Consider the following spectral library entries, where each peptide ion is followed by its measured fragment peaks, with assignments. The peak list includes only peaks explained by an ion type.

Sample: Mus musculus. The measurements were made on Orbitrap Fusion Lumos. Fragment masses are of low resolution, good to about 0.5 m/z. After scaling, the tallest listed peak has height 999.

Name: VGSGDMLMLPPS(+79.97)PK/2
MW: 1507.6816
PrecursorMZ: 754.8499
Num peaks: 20
129.13 326 a2
147.04 198 y1
157.07 372 b2
226.07 257 b3-H2O
244.14 381 y2 or b3
313.15 680 y3-H3PO4
398.13 242 b5-H2O
410.24 258 y4-H3PO4
411.19 259 y3
507.28 984 y5-H3PO4
508.25 319 y4
587.25 264 y5-H2O
605.26 999 y5
606.25 313 y5 13C
620.42 284 y6-H3PO4
718.30 172 y6
751.39 318 y7-H3PO4
849.41 206 y7
864.53 273 y8-H3PO4
962.48 182 y8
Confidence in the match: 99%